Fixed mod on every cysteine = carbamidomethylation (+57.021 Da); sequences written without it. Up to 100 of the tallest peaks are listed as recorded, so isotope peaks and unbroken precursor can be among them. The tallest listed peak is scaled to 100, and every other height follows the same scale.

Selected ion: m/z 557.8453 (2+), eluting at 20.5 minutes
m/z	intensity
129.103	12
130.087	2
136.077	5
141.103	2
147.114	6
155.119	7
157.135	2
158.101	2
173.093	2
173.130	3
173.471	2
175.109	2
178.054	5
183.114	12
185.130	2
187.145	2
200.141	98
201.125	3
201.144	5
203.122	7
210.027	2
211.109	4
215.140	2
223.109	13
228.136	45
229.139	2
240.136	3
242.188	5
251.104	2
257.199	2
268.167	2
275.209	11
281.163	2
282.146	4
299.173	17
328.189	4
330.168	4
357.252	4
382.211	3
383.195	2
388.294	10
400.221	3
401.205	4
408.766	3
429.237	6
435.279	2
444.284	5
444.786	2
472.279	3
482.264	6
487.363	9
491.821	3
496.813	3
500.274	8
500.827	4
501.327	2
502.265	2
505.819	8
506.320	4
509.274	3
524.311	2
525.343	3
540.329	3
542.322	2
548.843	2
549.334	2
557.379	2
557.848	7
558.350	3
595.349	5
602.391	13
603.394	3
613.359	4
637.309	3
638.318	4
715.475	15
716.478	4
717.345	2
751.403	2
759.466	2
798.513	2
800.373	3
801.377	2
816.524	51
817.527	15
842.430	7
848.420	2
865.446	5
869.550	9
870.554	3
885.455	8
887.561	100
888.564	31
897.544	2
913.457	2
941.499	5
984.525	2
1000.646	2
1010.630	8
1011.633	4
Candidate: NLATIDVLKK, probability 0.99
Mods: none
Fragment annotation: y1 +K = 147.114 | y2 +K = 275.209 | y3 +L = 388.294 | y4 +V = 487.363 | y5 +D = 602.391 | y6 +I = 715.475 | y7 +T = 816.524 | y7++ = 408.766 | y8 +A = 887.561 | y8++ = 444.284 | y9 +L = 1000.646 | y9++ = 500.827 | b2 +NL = 228.136 | b3 +A = 299.173 | b4 +T = 400.221 | y1-H2O = 129.103 | y1-NH3 = 130.087 | y2-H2O = 257.199 | y7-H2O = 798.513 | y8-H2O = 869.550 | y8-H2O++ = 435.279 | y9-H2O++ = 491.821 | b2-NH3 = 211.109 | b3-H2O = 281.163 | b3-NH3 = 282.146 | b4-H2O = 382.211 | b4-NH3 = 383.195 | a2 = 200.141 | parent-H2O++ = 548.843 | parent-NH3++ = 549.334 | parent++ = 557.848 | int LA-CO = 157.135 | int AT = 173.093 | int LA = 185.130 | int TI-CO = 187.145 | int TI = 215.140 | int LK = 242.188 | int IDV = 328.189 | int TID = 330.168 | int ATID = 401.205 | int TIDV = 429.237 | a2 isotope = 201.144 | b2 isotope = 229.139 | y8++ isotope = 444.786 | y9++ isotope = 501.327 | parent++ isotope = 558.350 | y5 isotope = 603.394 | y6 isotope = 716.478 | y7 isotope = 817.527 | y8-H2O isotope = 870.554 | y8 isotope = 888.564
Likely interfering peptide: SYNIEFNTK [z=2] - b2 = 251.104 | y4 = 509.274 | y5 = 638.318 | y6 = 751.403 | y7 = 865.446

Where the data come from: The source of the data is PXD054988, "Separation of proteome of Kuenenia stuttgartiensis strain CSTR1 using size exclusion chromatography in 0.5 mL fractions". Sample from Candidatus Kuenenia stuttgartensis. The sample: run type: fraction series; strain: CSTR1; material: cell extract; extract: size exclusion fraction F18 (0.5 mL); fraction: F18. Proteolysis was carried out with trypsin. Tandem mass spectra were obtained on Orbitrap Fusion by means of HCD fragmentation.